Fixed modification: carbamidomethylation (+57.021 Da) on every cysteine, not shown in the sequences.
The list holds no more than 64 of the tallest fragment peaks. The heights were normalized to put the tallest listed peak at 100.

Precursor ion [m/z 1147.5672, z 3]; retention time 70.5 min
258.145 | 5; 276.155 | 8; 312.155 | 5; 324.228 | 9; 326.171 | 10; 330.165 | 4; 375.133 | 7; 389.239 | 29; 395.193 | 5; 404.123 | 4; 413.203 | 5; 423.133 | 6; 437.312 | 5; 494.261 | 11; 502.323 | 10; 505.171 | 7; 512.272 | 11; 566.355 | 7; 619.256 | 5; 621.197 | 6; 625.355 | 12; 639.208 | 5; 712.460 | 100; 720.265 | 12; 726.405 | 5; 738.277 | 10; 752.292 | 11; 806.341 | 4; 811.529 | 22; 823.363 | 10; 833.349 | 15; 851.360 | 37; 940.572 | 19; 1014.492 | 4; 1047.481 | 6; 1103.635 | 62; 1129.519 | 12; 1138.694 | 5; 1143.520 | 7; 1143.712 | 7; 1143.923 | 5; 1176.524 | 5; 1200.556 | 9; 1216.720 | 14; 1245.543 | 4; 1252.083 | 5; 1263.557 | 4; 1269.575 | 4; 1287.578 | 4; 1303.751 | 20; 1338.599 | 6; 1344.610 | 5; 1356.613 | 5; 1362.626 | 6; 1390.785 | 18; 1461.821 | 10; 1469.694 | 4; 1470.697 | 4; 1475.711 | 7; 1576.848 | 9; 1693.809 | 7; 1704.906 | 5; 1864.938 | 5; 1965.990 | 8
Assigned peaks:
m/z 276.155: y2
m/z 389.239: y3
m/z 502.323: y4
m/z 712.460: y6
m/z 811.529: y7
m/z 940.572: y8
m/z 1103.635: y9
m/z 1216.720: y10
m/z 1303.751: y11
m/z 1390.785: y12
m/z 1461.821: y13
m/z 1576.848: y14
m/z 1704.906: y15
m/z 1864.938: y16
m/z 1965.990: y17
m/z 330.165: b3
m/z 752.292: b6
m/z 851.360: b7
m/z 1047.481: b9
m/z 1176.524: b10
m/z 1263.557: b11
m/z 1362.626: b12
m/z 1475.711: b13
m/z 258.145: y2-H2O
m/z 312.155: b3-H2O
m/z 619.256: b5-H2O
m/z 833.349: b7-H2O
m/z 1245.543: b11-H2O
m/z 1344.610: b12-H2O
m/z 823.363: a7
m/z 324.228: PLI internal
m/z 326.171: PVE internal
m/z 375.133: CDV internal
m/z 404.123: CQD internal
m/z 413.203: PVES internal
m/z 423.133: FCD internal
m/z 437.312: PLIL internal
m/z 505.171: TCQD internal
m/z 512.272: PVESV internal
m/z 566.355: PLILE internal
m/z 625.355: PVESVI internal
First choice: LSEFCDVPVESVITCQDASSIYEVPLILEK
Posterior probability: 99%
Modified residues: only the fixed ones | Precursor mass error: +0.6 ppm | Cleavages seen: 22 of 29 | Source protein: CTP synthase (pyrG, P74208) | Residues: 225-254 | Organism: Synechocystis sp. | Neutral mass: 3439.680 Da

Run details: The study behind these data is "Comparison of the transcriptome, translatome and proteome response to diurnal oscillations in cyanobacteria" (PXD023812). The sample originates from Synechocystis sp. PCC 6803 substr. GT-I. Conditions of this sample: strain: PCC 6803 substrain GT-I; material: cells; medium: BG-11; setting: turbidostat photobioreactor, artificial day-night light regime, 7% CO2. enzyme=trypsin. Acquired on Q Exactive HF with HCD.